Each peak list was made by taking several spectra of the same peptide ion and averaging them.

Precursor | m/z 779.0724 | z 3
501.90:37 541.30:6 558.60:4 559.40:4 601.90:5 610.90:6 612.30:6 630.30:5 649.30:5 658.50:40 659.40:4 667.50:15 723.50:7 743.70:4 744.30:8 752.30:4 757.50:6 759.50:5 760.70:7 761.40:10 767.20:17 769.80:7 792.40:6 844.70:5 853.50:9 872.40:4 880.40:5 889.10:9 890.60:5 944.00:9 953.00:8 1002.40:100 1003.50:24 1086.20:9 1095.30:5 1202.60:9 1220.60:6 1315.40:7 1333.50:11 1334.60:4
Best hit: ESTIGAAFLTQTLPIDENTSVK
Match confidence: 0.90
Calculated mass: 2334.1955 Da
Explained peaks: 1002.40 y9+ | 658.50 b13-H2O++ | 501.90 y9++ | 1003.50 y9+ isotope | 667.50 b13++ | 1333.50 b13+ | 889.10 y16++ | 1202.60 b12-H2O+ | 944.00 y18-H2O++ | 1086.20 b21-H2O++ | 853.50 y15++ | 953.00 y18++ | 723.50 y13++ | 541.30 b6-H2O+ | 792.40 y7+ | 610.90 b12++ | 1220.60 b12+ | 612.30 b7-H2O+ | 890.60 b9+ | 601.90 b12-H2O++ | 630.30 b7+ | 872.40 b9-H2O+ | 1334.60 b13+ isotope | 559.40 b6+

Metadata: Sample from Schizosaccharomyces pombe. Fragmented by CID. Fragment masses are of low resolution, good to about 0.5 m/z.